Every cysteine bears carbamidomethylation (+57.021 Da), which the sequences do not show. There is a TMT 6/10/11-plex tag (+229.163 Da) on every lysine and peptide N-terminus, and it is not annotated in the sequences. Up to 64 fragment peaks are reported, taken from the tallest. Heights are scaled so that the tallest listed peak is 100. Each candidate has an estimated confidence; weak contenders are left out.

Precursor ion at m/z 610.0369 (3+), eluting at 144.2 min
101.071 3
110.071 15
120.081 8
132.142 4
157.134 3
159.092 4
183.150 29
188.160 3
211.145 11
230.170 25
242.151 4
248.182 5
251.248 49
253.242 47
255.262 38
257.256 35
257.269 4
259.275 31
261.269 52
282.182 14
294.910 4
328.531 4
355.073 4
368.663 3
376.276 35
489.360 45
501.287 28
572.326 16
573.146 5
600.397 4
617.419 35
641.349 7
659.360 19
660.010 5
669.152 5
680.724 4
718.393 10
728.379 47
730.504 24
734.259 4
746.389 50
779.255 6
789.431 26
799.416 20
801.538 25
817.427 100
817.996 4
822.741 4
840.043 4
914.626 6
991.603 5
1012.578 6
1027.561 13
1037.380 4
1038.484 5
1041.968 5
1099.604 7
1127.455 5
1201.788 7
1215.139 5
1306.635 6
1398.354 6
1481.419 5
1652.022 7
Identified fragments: 376.276: y1, 489.360: y2, 617.419: y3, 730.504: y4, 801.538: y5, 914.626: y6, 501.287: b3, 572.326: b4, 659.360: b5, 746.389: b6, 817.427: b7, 1027.561: b9, 600.397: y3-NH3, 641.349: b5-H2O, 728.379: b6-H2O, 799.416: b7-H2O, 718.393: a6, 789.431: a7, 183.150: internal-PI-CO, 211.145: internal-PI, 242.151: internal-LQ, 282.182: internal-API, 101.071: Imm-Q, 230.170: cleaved tag
Best hit: GVDASSAPIALQLK - very high, 99%
Theoretical neutral mass: 1827.0871 Da; Share of listed intensity explained: 58%; Backbone bonds with an ion: 11 of 13; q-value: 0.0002; Residues whose order the peaks leave open: G1-D3

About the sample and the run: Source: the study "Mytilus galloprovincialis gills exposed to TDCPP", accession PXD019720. Origin (species): Mytilus galloprovincialis. The sample: run type: fraction series; material: gills; mixed conditions: control, solvent control (acetone) and TDCPP 10 µg/L at 7 and 28 days; extract: high pH reversed-phase peptide fraction; fraction: fraction 6. Proteolysis: trypsin. The instrument used was LTQ Orbitrap Elite.